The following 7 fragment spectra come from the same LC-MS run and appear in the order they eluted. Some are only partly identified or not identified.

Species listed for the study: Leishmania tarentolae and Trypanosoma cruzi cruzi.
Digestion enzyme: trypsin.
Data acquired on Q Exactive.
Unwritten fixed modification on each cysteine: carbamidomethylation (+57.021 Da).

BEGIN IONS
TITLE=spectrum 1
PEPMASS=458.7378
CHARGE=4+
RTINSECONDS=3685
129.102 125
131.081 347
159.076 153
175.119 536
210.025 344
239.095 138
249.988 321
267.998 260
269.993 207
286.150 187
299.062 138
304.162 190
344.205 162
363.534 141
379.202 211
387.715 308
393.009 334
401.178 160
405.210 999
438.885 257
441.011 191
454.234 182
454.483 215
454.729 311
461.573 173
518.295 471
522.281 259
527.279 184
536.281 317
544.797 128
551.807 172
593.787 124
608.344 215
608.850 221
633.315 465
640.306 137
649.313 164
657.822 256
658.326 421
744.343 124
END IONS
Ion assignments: nothing assigned
Assignment: not identified
Measured neutral mass: 1830.922 Da

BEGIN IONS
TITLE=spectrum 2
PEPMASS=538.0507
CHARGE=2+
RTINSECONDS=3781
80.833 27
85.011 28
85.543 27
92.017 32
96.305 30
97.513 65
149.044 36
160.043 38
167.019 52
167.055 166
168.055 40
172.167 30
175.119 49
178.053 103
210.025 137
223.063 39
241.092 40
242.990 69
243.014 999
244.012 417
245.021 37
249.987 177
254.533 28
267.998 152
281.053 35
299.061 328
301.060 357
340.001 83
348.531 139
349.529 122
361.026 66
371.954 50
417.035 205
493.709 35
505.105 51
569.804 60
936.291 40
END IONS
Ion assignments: nothing assigned
Assignment: unknown
Measured neutral mass: 1074.087 Da

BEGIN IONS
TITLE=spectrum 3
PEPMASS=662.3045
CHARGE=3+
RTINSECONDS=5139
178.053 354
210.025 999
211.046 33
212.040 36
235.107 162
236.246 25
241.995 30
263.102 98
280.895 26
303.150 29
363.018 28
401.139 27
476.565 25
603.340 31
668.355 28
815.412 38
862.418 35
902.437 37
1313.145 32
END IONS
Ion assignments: 603.340 [y4], 815.412 [y6], 902.437 [y7], 263.102 [b2], 235.107 [a2]
Assignment: DFVEQSETFSPDYHKR (prob. 0.85)
Error: -2.3 ppm
Measured neutral mass: 1983.892 Da

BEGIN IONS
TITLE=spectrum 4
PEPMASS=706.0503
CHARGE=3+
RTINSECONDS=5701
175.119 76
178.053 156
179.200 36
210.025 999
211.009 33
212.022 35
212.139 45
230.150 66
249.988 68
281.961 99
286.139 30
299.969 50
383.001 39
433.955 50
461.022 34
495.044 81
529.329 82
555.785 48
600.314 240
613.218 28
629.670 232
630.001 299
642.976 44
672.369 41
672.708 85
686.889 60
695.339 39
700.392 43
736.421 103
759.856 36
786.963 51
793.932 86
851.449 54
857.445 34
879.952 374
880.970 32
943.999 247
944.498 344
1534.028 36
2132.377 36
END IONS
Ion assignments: nothing assigned
Assignment: no reliable match
Measured neutral mass: 2115.129 Da

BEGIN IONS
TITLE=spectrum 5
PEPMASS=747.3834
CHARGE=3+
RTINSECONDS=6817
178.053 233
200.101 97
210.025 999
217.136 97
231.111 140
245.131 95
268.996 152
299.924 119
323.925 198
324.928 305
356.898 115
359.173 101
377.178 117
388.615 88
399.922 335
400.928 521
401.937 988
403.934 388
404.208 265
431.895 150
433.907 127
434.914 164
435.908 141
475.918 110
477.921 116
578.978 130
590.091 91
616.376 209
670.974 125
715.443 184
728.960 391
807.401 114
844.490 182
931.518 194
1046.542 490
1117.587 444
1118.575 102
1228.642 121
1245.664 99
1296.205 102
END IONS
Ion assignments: nothing assigned
Assignment: unidentified
Measured neutral mass: 2239.128 Da

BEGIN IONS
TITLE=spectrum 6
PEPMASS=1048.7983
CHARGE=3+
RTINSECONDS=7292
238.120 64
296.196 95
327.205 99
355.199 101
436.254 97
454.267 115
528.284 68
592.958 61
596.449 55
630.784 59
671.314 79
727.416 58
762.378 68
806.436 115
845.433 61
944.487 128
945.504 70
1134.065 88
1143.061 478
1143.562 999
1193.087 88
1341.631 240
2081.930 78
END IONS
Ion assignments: nothing assigned
Assignment: none found
Measured neutral mass: 3143.373 Da

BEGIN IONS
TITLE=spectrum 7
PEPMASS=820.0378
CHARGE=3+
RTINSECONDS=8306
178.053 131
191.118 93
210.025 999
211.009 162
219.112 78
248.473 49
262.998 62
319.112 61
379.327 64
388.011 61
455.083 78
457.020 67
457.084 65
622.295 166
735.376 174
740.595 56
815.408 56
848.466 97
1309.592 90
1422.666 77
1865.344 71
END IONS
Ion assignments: nothing assigned
Assignment: unassigned
Measured neutral mass: 2457.092 Da